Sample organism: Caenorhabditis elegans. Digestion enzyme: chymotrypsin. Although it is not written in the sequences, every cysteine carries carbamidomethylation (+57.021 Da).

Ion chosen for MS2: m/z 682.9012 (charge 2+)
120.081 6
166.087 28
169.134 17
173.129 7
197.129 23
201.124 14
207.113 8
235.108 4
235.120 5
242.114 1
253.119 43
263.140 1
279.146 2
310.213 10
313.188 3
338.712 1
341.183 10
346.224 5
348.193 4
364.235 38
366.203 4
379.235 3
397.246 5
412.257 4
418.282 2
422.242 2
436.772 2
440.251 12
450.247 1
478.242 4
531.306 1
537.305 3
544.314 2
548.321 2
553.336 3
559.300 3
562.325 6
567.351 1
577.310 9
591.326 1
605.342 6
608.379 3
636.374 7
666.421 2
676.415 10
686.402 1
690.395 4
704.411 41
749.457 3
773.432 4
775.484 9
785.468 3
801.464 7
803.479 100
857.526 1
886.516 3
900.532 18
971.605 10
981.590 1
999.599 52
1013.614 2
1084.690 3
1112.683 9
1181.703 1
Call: LIHPSGVVPVLSF, firm
Mods: none
Elemental formula: C66H105N15O16
Theoretical neutral mass: 1363.7864 Da
Precursor mass error: +1.1 ppm
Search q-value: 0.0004
Organism: Caenorhabditis elegans
Observed mass: 1363.788 Da
Order not fixed by the main ion series: L1-H3, P4-S5
Fragment assignments: 120.081 Imm-F, 166.087 y1, 169.134 int VP-CO, 173.129 int LS-CO, 197.129 int VP, 201.124 int LS, 235.108 y2-H2O, 235.120 int HP, 242.114 int PSG, 253.119 y2, 310.213 int PVL, 341.183 int PSGV, 346.224 b3-H2O, 348.193 y3-H2O, 364.235 b3, 366.203 y3, 397.246 int PVLS, 440.251 int PSGVV, 537.305 int PSGVVP, 544.314 y5-H2O, 548.321 b5, 562.325 y5, 605.342 b6, 676.415 a7, 686.402 b7-H2O, 704.411 b7, 775.484 a8, 785.468 b8-H2O, 803.479 b8, 900.532 b9, 971.605 a10, 981.590 b10-H2O, 999.599 b10, 1084.690 a11, 1112.683 b11, 1181.703 b12-H2O